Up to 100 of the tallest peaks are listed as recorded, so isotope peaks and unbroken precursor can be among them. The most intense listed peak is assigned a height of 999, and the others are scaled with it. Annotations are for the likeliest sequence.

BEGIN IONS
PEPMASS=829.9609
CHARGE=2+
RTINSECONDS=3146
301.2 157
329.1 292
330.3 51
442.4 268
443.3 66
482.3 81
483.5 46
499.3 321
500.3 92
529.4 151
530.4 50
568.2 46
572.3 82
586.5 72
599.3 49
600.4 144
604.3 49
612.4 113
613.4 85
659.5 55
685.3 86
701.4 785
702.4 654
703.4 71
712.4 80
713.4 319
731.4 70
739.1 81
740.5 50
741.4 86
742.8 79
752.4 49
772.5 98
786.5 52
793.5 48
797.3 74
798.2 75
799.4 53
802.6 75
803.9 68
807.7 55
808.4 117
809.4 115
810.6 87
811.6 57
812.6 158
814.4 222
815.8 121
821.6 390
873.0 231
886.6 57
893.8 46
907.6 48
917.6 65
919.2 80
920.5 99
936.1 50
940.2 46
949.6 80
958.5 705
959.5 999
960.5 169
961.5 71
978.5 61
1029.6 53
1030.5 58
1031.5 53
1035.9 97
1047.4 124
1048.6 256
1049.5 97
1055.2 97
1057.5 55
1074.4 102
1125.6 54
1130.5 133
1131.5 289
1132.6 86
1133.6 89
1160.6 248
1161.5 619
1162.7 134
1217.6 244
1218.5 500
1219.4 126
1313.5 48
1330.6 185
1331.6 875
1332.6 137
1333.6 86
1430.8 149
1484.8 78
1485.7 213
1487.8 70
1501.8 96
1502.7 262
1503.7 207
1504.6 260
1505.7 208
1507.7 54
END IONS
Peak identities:
- 499.3: y5
- 612.4: y6
- 740.5: y7
- 958.5: y9
- 1130.5: y11
- 1217.6: y12
- 1330.6: y13
- 329.1: b1
- 442.4: b2
- 529.4: b3
- 586.5: b4
- 701.4: b5
- 1047.4: b8
- 1160.6: b9
- 1484.8: b13
- 482.3: y5-NH3
- 568.2: b4-H2O
- 814.4: b6-H2O
- 1029.6: b8-H2O
- 1030.5: b8-NH3
- 301.2: a1
- 443.3: b2 isotope
- 500.3: y5 isotope
- 530.4: b3 isotope
Rank 1: (+229.16)-VLSGDMSQLPAGVR
Assignment confidence: 99%
Modifications: a TMT 6/10/11-plex tag on the N-terminus | Elemental formula: C68[13C]4H124N19[15N]O22S | Precursor error: +2.9 ppm | Share of listed intensity explained: 29% | Bond coverage: 9 of 13 | Protein: Phosphoenolpyruvate carboxykinase [GTP], mitochondrial (Pck2, Q8BH04) | Taxon: Mus musculus | Observed mass: 1657.907 Da | Residues whose order the peaks leave open: M6-S7, P10-V13

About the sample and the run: The sample material stems from Mus musculus. Digest: trypsin. Which instrument and fragmentation? LTQ Orbitrap Velos and CID. Fragment m/z values are accurate only to about 0.5.